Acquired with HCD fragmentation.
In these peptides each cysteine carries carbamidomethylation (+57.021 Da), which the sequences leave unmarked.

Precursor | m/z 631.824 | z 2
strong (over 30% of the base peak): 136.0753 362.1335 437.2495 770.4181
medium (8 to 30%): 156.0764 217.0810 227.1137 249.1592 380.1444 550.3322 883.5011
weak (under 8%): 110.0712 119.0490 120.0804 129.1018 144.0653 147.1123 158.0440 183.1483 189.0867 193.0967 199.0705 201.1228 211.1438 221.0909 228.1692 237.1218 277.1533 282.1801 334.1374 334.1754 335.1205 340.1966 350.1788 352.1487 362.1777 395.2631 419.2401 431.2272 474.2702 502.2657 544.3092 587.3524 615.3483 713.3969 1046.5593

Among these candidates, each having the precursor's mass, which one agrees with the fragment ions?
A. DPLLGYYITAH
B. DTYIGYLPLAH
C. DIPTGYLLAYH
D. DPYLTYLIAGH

DTYIGYLPLAH (B).

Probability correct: 0.99
What each peak is: y1 (156.08) | y2 (227.11) | y3 (340.20) | y4 (437.25) | y5 (550.33) | y6 (713.40) | y7 (770.42) | y8 (883.50) | y9 (1046.56) | b2 (217.08) | b3 (380.14) | y4-H2O (419.24) | b2-H2O (199.07) | b3-H2O (362.13) | a2 (189.09) | a3 (352.15) | int. LP-CO (183.15) | int. GY-CO (193.10) | int. LP (211.14) | int. GY (221.09) | int. YI-CO (249.16) | int. YI (277.15) | int. PLA (282.18) | int. YIG (334.18) | int. LPLA (395.26) | int. GYLP (431.23) | immonium H (110.07) | immonium Y (136.08)